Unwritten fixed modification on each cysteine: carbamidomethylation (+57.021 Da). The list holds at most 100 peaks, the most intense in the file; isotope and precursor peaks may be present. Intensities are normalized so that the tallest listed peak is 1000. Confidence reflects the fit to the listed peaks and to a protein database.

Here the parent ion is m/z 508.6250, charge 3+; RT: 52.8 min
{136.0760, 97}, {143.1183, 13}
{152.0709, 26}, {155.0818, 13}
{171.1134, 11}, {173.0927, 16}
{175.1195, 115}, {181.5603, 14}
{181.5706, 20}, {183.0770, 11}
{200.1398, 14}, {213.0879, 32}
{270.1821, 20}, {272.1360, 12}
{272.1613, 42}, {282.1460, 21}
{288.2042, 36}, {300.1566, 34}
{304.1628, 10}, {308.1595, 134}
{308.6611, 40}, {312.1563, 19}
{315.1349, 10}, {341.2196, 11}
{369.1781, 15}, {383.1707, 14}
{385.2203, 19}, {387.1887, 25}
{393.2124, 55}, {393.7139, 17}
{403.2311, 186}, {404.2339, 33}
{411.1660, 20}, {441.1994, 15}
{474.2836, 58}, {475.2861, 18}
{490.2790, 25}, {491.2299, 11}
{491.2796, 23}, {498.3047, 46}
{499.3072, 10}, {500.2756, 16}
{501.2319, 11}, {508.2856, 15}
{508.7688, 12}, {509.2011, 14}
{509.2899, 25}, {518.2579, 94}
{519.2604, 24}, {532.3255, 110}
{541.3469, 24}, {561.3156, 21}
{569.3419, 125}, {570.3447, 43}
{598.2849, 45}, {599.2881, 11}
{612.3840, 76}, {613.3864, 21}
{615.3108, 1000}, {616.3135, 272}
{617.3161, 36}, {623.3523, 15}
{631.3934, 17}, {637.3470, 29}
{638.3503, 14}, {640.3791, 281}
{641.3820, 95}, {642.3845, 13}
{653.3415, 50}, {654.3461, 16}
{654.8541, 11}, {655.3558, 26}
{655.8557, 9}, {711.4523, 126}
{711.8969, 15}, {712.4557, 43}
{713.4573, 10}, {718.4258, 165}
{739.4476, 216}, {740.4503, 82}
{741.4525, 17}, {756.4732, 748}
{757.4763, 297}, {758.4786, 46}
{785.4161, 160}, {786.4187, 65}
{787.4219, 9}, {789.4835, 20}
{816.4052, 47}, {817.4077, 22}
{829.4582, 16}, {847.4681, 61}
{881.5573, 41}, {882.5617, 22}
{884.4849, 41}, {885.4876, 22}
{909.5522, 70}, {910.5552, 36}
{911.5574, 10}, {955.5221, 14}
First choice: RDILAAVK[Acetyl]PDVER [0.99]
Mods: acetylation on K8; Chemical formula: C66H114N20O21; Monoisotopic mass: 1522.8467 Da; Mass error: +4.2 ppm; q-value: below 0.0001; Protein match: Long-chain-fatty-acid--CoA ligase 4 (FAA4, P47912); Location: 676-688; Neutral mass: 1522.853 Da; Order not shown by the fragments: R1-D2
Interpreted peaks: 143.12 -> immonium K(ac), 171.11 -> internal AV, 175.12 -> y(1), 213.09 -> internal PD, 270.18 -> internal VK[Acetyl], 272.14 -> b(2), 304.16 -> y(2), 308.16 -> y(5)++, 308.66 -> y(5)++ isotope, 312.16 -> internal PDV, 341.22 -> internal AVK[Acetyl], 385.22 -> b(3), 393.21 -> y(6)++, 393.71 -> y(6)++ isotope, 403.23 -> y(3), 404.23 -> y(3) isotope, 441.20 -> internal PDVE, 498.30 -> b(4), 499.31 -> b(4) isotope, 501.23 -> y(4)-NH3, 518.26 -> y(4), 519.26 -> y(4) isotope, 541.35 -> a(5), 561.32 -> b(10)++, 569.34 -> b(5), 570.34 -> b(5) isotope, 598.28 -> y(5)-NH3, 599.29 -> y(5)-NH3 isotope, 612.38 -> a(6), 613.39 -> a(6) isotope, 615.31 -> y(5), 616.31 -> y(5) isotope, 617.32 -> y(5) 2nd isotope, 623.35 -> b(6)-NH3, 640.38 -> b(6), 641.38 -> b(6) isotope, 642.38 -> b(6) 2nd isotope, 711.45 -> a(7), 712.46 -> a(7) isotope, 713.46 -> a(7) 2nd isotope, 739.45 -> b(7), 740.45 -> b(7) isotope, 741.45 -> b(7) 2nd isotope, 785.42 -> y(6), 786.42 -> y(6) isotope, 787.42 -> y(6) 2nd isotope, 881.56 -> a(8), 882.56 -> a(8) isotope, 884.48 -> y(7), 885.49 -> y(7) isotope, 909.55 -> b(8), 910.56 -> b(8) isotope, 911.56 -> b(8) 2nd isotope, 955.52 -> y(8)

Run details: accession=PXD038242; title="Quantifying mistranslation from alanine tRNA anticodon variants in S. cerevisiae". Species: Saccharomyces cerevisiae. Sample conditions: material: cells; medium: medium lacking leucine and uracil. The proteins underwent trypsin digestion. Measured on Orbitrap Eclipse (HCD).